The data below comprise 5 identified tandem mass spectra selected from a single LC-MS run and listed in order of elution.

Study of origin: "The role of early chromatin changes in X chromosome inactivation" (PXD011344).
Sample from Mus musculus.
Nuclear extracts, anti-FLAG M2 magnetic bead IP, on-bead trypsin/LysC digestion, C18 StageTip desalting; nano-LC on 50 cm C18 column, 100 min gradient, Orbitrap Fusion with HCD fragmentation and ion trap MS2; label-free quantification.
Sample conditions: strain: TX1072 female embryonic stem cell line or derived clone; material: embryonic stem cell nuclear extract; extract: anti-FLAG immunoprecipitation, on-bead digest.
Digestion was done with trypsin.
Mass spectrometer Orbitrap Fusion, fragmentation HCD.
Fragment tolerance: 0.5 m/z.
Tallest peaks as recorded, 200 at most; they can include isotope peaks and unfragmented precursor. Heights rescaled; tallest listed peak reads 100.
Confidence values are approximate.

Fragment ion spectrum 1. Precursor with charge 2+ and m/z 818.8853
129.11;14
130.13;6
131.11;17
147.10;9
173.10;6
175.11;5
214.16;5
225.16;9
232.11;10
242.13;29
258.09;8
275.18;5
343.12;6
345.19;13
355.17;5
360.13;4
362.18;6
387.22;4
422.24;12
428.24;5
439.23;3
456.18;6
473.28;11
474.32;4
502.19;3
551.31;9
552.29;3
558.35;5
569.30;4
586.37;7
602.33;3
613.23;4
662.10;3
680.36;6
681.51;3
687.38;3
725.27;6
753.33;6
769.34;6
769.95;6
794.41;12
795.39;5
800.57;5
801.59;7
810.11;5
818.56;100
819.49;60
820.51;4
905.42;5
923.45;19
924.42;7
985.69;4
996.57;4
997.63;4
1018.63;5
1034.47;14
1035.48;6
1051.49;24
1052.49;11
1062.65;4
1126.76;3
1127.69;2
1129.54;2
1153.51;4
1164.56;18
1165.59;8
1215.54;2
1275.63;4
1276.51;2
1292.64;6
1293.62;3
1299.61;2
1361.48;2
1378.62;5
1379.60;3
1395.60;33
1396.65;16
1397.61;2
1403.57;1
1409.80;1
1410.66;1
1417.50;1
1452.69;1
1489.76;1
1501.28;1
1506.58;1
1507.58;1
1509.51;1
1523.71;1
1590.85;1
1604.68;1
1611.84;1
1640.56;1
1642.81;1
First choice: LQCQLQENEEFQK
How sure: confident
Modifications: none | Error: -0.1 ppm | Source protein: Microtubule-actin cross-linking factor 1, isoforms 1/2/3/4 (Macf1, Q9QXZ0)
Peak identities: 147.10 (y1), 275.18 (y2), 422.24 (y3), 551.31 (y4), 680.36 (y5), 794.41 (y6), 923.45 (y7), 1051.49 (y8), 1164.56 (y9), 1292.64 (y10), 1395.60 (y11), 1523.71 (y12), 242.13 (b2), 345.19 (b3), 473.28 (b4), 586.37 (b5), 1215.54 (b10), 129.11 (y1-H2O), 258.09 (y2-NH3), 905.42 (y7-H2O), 1034.47 (y8-NH3), 1275.63 (y10-NH3), 1378.62 (y11-NH3), 225.16 (b2-NH3), 456.18 (b4-NH3), 569.30 (b5-NH3), 214.16 (a2), 558.35 (a5), 810.11 (precursor-H2O^2), 474.32 (b4+i), 552.29 (y4+i), 681.51 (y5+i), 795.39 (y6+i), 924.42 (y7+i), 1035.48 (y8-NH3+i), 1052.49 (y8+i), 1165.59 (y9+i), 1276.51 (y10-NH3+i), 1293.62 (y10+i), 1379.60 (y11-NH3+i), 1396.65 (y11+i)

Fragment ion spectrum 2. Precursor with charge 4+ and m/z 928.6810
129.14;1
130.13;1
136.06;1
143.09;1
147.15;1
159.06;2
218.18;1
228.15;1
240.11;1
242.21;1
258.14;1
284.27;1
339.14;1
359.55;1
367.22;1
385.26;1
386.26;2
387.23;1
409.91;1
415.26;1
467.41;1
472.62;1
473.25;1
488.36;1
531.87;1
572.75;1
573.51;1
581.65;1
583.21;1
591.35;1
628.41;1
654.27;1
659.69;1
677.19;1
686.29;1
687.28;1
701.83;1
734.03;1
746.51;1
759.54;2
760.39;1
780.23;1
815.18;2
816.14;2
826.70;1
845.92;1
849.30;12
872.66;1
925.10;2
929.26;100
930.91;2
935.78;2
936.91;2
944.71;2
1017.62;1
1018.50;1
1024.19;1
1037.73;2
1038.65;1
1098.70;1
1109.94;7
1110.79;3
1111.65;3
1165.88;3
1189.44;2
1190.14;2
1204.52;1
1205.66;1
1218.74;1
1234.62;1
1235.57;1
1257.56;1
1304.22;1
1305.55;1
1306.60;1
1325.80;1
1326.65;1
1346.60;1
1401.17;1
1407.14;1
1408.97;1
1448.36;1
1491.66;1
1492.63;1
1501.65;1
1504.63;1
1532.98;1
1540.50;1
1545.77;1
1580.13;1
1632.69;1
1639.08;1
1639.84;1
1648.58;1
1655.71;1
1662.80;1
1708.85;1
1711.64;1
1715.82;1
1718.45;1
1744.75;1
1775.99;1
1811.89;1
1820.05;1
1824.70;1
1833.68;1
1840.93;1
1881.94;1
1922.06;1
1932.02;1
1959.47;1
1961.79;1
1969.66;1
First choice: REEFRPEAEEEDIIGSWFWAGDEDRFEPAAK
How sure: confident
Modifications: none | Error: +0.9 ppm | Source protein: G-protein coupled receptor-associated sorting protein 1 (Gprasp1, Q5U4C1)
Peak identities: 147.15 (y1), 218.18 (y2), 386.26 (y4), 409.91 (y7^2), 467.41 (y8^2), 531.87 (y9^2), 1234.62 (y11), 1305.55 (y12), 746.51 (y13^2), 415.26 (b3), 572.75 (b9^2), 701.83 (b11^2), 759.54 (b12^2), 872.66 (b14^2), 944.71 (b16^2), 1037.73 (b17^2), 845.92 (b21^3), 1325.80 (b22^2), 1109.94 (b27^3), 1165.88 (b29^3), 1189.44 (b30^3), 130.13 (y1-NH3), 159.06 (Imm-W), 1235.57 (y11+i), 1306.60 (y12+i)

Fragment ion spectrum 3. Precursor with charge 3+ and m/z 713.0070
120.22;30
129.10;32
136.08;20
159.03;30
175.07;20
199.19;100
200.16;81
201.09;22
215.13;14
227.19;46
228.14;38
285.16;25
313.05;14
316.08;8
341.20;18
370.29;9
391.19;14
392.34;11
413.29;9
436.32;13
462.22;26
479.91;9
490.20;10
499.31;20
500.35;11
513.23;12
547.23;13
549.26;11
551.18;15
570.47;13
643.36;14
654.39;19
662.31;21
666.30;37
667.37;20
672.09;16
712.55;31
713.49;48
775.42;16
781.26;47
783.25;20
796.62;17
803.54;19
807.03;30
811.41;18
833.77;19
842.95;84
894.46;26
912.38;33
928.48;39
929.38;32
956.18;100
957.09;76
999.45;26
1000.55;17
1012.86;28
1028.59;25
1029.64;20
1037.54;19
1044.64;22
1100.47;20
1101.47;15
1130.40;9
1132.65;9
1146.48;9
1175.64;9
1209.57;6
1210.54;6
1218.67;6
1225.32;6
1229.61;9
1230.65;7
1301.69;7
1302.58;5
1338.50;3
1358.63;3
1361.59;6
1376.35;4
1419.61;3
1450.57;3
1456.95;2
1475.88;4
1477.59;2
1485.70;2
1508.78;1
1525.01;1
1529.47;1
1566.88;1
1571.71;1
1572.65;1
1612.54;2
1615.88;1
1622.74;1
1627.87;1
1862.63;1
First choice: LLAQVHDMETAFDGFWEK
How sure: confident
Modifications: none | Error: +0.3 ppm | Source protein: Mcf.2 transforming sequence (Mcf2, Q8BLE2)
Peak identities: 462.22 (y3), 666.30 (y5), 781.26 (y6), 391.19 (y6^2), 928.48 (y7), 999.45 (y8), 1100.47 (y9), 551.18 (y9^2), 1229.61 (y10), 1612.54 (y13), 807.03 (y13^2), 956.18 (y16^2), 1012.86 (y17^2), 227.19 (b2), 662.31 (b6), 1037.54 (b9), 1209.57 (b11), 129.10 (y1-H2O), 1338.50 (b12-H2O), 199.19 (a2), 120.22 (Imm-F), 159.03 (Imm-W), 667.37 (y5+i), 1000.55 (y8+i), 1101.47 (y9+i), 1230.65 (y10+i)

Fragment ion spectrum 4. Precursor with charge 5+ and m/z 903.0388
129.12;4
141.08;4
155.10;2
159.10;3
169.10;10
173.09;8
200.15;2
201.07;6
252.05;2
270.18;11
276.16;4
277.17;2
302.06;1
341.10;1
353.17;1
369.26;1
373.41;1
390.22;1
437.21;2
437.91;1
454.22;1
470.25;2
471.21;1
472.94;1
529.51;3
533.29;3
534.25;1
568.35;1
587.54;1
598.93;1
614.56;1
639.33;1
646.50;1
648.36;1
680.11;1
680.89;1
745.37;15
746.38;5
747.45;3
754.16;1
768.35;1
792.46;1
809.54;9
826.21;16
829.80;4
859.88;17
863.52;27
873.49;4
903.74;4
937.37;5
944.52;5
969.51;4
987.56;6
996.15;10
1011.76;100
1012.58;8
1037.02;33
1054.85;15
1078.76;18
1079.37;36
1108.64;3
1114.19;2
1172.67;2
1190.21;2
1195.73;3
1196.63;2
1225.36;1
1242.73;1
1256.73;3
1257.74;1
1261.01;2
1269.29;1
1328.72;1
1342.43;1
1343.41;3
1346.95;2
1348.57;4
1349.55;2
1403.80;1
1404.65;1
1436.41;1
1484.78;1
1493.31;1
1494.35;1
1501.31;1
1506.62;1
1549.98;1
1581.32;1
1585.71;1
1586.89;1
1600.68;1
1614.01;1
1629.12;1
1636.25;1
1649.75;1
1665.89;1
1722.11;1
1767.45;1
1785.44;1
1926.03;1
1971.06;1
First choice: AEPATPAEAAQSDRHSLLEHSREFLDFFWDIAKPDQETR
How sure: fairly confident
Modifications: none | Error: -0.0 ppm | Source protein: Myb-binding protein 1A (Mybbp1a, Q7TPV4)
Peak identities: 276.16 (y2), 533.29 (y4), 745.37 (y6), 873.49 (y7), 944.52 (y8), 529.51 (y9^2), 1079.37 (y17^2), 201.07 (b2), 470.25 (b5), 1190.21 (b31^3), 173.09 (a2), 270.18 (a3), 159.10 (Imm-W), 471.21 (b5+i), 534.25 (y4+i), 746.38 (y6+i)

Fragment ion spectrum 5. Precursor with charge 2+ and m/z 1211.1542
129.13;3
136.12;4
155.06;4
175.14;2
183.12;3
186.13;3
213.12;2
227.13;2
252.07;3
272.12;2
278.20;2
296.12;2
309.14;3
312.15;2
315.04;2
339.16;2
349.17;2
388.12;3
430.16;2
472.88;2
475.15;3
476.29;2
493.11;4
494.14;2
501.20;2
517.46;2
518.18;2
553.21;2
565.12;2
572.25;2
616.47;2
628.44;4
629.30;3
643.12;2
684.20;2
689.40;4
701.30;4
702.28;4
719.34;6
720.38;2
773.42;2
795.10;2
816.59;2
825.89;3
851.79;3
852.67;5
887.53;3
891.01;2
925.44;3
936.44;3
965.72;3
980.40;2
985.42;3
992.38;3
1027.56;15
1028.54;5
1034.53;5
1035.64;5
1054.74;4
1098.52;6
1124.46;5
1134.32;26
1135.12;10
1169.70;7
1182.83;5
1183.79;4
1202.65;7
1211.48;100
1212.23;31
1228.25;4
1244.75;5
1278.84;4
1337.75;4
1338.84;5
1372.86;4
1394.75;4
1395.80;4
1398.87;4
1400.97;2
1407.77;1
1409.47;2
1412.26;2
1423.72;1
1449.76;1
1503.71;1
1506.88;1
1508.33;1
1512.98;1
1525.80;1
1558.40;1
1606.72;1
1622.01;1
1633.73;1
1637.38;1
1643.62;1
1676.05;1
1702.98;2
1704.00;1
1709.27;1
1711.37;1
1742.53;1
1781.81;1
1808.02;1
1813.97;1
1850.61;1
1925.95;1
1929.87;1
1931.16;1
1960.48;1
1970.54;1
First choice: GPPPGSPEPPILLAAPPVASACLGGR
How sure: fairly confident
Modifications: none | Error: +2.2 ppm | Source protein: Microtubule cross-linking factor 1 (Mtcl1, Q3UHU5)
Peak identities: 175.14 (y1), 1027.56 (y11), 1098.52 (y12), 1169.70 (y13), 1395.80 (y15), 1702.98 (y18), 1134.32 (y24^2), 1182.83 (y25^2), 155.06 (b2), 252.07 (b3), 349.17 (b4), 493.11 (b6), 719.34 (b8), 1394.75 (b15), 272.12 (y3-NH3), 689.40 (y15-H2O^2), 1813.97 (y19-H2O), 388.12 (b5-H2O), 475.15 (b6-H2O), 572.25 (b7-H2O), 701.30 (b8-H2O), 720.38 (b8+i), 1028.54 (y11+i), 1704.00 (y18+i)